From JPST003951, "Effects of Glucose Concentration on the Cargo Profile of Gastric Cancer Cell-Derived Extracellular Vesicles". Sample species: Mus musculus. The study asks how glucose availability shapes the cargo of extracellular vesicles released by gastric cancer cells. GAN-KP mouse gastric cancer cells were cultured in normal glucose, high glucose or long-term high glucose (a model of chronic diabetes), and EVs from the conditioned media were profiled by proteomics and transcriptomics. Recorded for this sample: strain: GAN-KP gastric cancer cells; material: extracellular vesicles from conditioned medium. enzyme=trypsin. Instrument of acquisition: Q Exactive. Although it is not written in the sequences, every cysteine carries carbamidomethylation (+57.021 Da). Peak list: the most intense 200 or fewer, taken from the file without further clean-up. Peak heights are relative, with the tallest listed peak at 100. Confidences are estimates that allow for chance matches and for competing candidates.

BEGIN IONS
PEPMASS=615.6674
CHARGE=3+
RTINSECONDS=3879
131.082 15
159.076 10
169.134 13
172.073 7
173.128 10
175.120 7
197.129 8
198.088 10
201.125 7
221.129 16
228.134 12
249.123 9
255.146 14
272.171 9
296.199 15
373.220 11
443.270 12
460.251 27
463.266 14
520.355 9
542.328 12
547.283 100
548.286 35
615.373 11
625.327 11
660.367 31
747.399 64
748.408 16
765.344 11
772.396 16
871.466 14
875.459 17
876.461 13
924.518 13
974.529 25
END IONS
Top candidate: SAGNPVVFVVQSLSSTPR (almost certain)
Chemical formula: C81H133N23O26
Theoretical neutral mass: 1843.9792 Da
Error: +0.6 ppm
Source protein: InaD-like protein (Patj, Q63ZW7)
Residues: 1153-1170
Protein's organism: Mus musculus
Interpreted peaks: [(131.082, "a2"), (159.076, "b2"), (169.134, "internal PV-CO"), (172.073, "internal GN"), (173.128, "internal SL-CO"), (175.120, "y1"), (197.129, "internal PV"), (198.088, "b3-H2O"), (201.125, "internal SL"), (228.134, "internal VQ"), (255.146, "y2-NH3"), (272.171, "y2"), (296.199, "internal PVV"), (373.220, "y3"), (460.251, "y4"), (547.283, "y5"), (548.286, "y5 isotope"), (625.327, "b7"), (660.367, "y6"), (747.399, "y7"), (748.408, "y7 isotope"), (772.396, "b8"), (871.466, "b9"), (875.459, "y8"), (876.461, "y8 isotope"), (974.529, "y9")]